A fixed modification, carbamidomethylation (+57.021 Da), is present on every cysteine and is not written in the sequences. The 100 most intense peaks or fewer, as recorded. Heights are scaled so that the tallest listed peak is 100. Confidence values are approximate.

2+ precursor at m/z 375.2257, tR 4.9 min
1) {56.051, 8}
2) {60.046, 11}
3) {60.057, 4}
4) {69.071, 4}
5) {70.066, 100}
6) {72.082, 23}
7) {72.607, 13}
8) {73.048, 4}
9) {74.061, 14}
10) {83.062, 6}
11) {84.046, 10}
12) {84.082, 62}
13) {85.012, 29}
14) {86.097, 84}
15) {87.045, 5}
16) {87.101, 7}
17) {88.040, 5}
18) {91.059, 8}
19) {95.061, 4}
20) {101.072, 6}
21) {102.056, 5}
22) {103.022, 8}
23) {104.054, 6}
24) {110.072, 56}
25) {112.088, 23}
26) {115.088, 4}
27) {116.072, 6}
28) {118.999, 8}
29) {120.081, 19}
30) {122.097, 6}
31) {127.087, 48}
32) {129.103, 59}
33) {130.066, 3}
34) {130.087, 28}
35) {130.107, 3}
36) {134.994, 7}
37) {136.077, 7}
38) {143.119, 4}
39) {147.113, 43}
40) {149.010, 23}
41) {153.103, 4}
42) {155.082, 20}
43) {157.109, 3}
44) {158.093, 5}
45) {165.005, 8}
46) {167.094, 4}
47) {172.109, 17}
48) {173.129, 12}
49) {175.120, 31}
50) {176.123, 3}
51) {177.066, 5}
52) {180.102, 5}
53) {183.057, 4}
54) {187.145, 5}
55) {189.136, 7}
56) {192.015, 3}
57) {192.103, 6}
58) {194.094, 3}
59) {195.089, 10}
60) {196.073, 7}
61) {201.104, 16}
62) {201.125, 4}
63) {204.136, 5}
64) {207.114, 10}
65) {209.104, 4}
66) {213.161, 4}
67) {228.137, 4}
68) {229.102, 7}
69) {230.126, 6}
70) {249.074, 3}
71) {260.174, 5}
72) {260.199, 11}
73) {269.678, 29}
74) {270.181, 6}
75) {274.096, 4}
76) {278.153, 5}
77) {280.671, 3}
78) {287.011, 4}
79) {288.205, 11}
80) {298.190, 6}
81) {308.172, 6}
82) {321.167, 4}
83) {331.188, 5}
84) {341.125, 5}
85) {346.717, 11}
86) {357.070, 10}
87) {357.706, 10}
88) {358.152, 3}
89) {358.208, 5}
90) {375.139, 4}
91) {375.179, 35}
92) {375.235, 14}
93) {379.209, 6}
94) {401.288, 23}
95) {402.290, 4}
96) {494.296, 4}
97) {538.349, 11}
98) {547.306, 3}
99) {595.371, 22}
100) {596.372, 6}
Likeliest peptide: GPGHLVR(+14.02) (65%)
Precursor neutral mass: 748.437 Da
Ions assigned:
mz,ion
70.07,immonium P
86.10,immonium L/I
110.07,immonium H
127.09,a2
269.68,y4(2+)
401.29,y3
72.08,immonium V
595.37,y5
155.08,b2
172.11,y1-NH3
538.35,y4
288.21,y2
346.72,y6(2+)
87.10,immonium L/I isotope
189.14,y1
298.19,y5(2+)
596.37,y5 isotope
308.17,internal GHL
270.18,y4(2+) isotope
402.29,y3 isotope
194.09,b3-H2O

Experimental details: Organisms in this study: Candidatus Kuenenia stuttgartensis and Candidatus Brocadia sapporoensis. Sample conditions: material: enrichment culture biomass. Protease used: trypsin. MS/MS on Q Exactive, fragmentation by HCD.